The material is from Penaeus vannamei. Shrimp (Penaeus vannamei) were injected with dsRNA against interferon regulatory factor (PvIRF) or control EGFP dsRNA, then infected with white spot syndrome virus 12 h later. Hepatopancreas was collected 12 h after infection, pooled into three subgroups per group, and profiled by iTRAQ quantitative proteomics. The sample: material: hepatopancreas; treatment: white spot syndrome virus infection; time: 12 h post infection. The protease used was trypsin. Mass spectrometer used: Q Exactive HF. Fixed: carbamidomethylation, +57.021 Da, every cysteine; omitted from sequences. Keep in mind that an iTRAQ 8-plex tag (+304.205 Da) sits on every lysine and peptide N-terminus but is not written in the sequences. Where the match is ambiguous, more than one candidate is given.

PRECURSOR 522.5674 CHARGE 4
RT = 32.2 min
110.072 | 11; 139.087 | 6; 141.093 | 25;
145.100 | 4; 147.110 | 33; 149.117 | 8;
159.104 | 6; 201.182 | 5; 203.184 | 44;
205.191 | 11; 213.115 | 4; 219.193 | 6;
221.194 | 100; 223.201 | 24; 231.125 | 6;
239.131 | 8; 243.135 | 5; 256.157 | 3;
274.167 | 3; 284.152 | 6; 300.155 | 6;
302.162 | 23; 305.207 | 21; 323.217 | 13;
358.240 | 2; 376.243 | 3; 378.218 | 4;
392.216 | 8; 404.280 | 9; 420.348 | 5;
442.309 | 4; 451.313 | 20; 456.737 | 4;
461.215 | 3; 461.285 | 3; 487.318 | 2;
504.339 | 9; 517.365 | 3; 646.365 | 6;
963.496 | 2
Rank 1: VLEDSDLQKK
Posterior probability: 0.90
Calculated monoisotopic mass: 2086.2402 Da; Precursor error: +0.1 ppm; Intensity explained: 8%; Measured neutral mass: 2086.240 Da; Order not shown by the fragments: E3-D6, L7-Q8
What each peak is: 451.313 = y1 | 442.309 = y2(2+) | 404.280 = b1 | 517.365 = b2 | 963.496 = b6